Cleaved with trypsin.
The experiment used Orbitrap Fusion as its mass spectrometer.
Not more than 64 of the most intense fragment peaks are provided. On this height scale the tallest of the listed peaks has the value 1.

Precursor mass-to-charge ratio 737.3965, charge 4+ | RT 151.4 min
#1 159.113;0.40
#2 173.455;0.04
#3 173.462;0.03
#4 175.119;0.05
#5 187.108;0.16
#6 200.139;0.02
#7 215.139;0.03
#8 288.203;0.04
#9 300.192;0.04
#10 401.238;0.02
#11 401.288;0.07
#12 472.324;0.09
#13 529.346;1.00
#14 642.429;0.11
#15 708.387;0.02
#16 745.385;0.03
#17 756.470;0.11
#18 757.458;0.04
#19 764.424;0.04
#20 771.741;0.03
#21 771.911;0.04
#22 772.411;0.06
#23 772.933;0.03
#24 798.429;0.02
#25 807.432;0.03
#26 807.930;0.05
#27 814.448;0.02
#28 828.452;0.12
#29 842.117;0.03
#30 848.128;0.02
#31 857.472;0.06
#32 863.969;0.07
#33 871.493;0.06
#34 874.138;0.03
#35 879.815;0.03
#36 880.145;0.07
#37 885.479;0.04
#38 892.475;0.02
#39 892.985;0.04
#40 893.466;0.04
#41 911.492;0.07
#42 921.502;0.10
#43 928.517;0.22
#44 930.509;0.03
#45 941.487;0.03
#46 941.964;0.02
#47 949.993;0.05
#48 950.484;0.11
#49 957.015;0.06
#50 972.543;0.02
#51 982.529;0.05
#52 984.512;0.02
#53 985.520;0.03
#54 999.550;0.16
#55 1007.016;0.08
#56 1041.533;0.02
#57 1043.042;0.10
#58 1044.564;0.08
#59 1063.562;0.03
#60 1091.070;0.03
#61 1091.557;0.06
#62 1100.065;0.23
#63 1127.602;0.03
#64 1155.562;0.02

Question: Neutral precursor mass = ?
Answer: Take the m/z, subtract 1.00728, multiply what remains by 4, and you get 2945.557 Da.

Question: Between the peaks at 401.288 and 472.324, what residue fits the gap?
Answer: The separation is 71.036, consistent with alanine (A) at residue mass 71.037.

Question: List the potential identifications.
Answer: SVITGIEM[+15.9949]FRKLLDEAQAGDNIGALLR (confidence 0.99)

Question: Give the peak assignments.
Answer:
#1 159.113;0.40 a2
#2 173.455;0.04 unassigned
#3 173.462;0.03 unassigned
#4 175.119;0.05 y1
#5 187.108;0.16 b2
#6 200.139;0.02 unassigned
#7 215.139;0.03 internal IT
#8 288.203;0.04 y2
#9 300.192;0.04 b3
#10 401.238;0.02 b4
#11 401.288;0.07 y3
#12 472.324;0.09 y4
#13 529.346;1.00 y5
#14 642.429;0.11 y6
#15 708.387;0.02 unassigned
#16 745.385;0.03 unassigned
#17 756.470;0.11 y7
#18 757.458;0.04 unassigned
#19 764.424;0.04 unassigned
#20 771.741;0.03 unassigned
#21 771.911;0.04 unassigned
#22 772.411;0.06 unassigned
#23 772.933;0.03 unassigned
#24 798.429;0.02 unassigned
#25 807.432;0.03 unassigned
#26 807.930;0.05 unassigned
#27 814.448;0.02 unassigned
#28 828.452;0.12 unassigned
#29 842.117;0.03 unassigned
#30 848.128;0.02 unassigned
#31 857.472;0.06 unassigned
#32 863.969;0.07 unassigned
#33 871.493;0.06 y8
#34 874.138;0.03 unassigned
#35 879.815;0.03 unassigned
#36 880.145;0.07 unassigned
#37 885.479;0.04 unassigned
#38 892.475;0.02 unassigned
#39 892.985;0.04 unassigned
#40 893.466;0.04 unassigned
#41 911.492;0.07 y9-NH3
#42 921.502;0.10 unassigned
#43 928.517;0.22 y9
#44 930.509;0.03 unassigned
#45 941.487;0.03 unassigned
#46 941.964;0.02 unassigned
#47 949.993;0.05 unassigned
#48 950.484;0.11 unassigned
#49 957.015;0.06 unassigned
#50 972.543;0.02 unassigned
#51 982.529;0.05 y10-NH3
#52 984.512;0.02 unassigned
#53 985.520;0.03 unassigned
#54 999.550;0.16 y10
#55 1007.016;0.08 unassigned
#56 1041.533;0.02 unassigned
#57 1043.042;0.10 unassigned
#58 1044.564;0.08 unassigned
#59 1063.562;0.03 unassigned
#60 1091.070;0.03 unassigned
#61 1091.557;0.06 unassigned
#62 1100.065;0.23 unassigned
#63 1127.602;0.03 y11
#64 1155.562;0.02 unassigned

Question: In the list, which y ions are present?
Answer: y1, y2, y3, y4, y5, y6, y7, y8, y9, y10 and y11.

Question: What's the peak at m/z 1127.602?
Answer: m/z 1127.602 is identified as y11, representing the last 11 residues (QAGDNIGALLR), charge 1+.

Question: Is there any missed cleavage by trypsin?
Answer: Total missed: 2 (after R10 and K11).

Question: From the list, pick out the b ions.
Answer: b2, b3 and b4.